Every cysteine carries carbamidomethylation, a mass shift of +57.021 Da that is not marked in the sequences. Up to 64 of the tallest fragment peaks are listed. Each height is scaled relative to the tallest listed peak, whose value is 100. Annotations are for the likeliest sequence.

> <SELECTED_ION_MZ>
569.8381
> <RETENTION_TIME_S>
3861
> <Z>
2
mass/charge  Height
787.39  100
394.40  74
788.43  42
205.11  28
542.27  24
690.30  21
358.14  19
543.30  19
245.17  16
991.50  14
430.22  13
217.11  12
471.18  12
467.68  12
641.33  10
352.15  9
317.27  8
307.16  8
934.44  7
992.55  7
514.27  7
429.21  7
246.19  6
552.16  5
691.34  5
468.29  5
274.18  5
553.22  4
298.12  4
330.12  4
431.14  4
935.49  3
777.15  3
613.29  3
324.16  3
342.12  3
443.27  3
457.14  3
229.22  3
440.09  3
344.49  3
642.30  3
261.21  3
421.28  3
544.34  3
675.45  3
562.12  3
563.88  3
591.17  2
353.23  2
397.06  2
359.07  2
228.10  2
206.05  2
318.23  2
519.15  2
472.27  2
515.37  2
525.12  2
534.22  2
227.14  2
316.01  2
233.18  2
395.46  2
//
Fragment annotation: b2 (205.11), y2-H2O (228.10), y3 (317.27), a3 (324.16), b3 (352.15), b3 M+1 (353.23), y7++ (394.40), a4 (421.28), y4 (430.22), y8++ (467.68), y6 (690.30), y7 (787.39), y7 M+1 (788.43), y8 (934.44), y8 M+1 (935.49), y9 (991.50)
First choice: FGFPFILAVK
Probability correct: 99%
Competing matches: -
Modifications: none
Mass error: +2.6 ppm
Explained intensity: 57%
Bonds covered: 6 of 9
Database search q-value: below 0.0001
Taxon: Bacillus subtilis
Residues whose order the peaks leave open: F5-I6, A8-K10

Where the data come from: The analysed material came from Bacillus subtilis subsp. subtilis NCIB 3610 = ATCC 6051 = DSM 10. The sample: strain: NCIB 3610; material: pellicle biofilm cells; time: 32 h. Proteins were subjected to digestion with trypsin. These are HCD spectra. Fragment masses are of low resolution, good to about 0.5 m/z.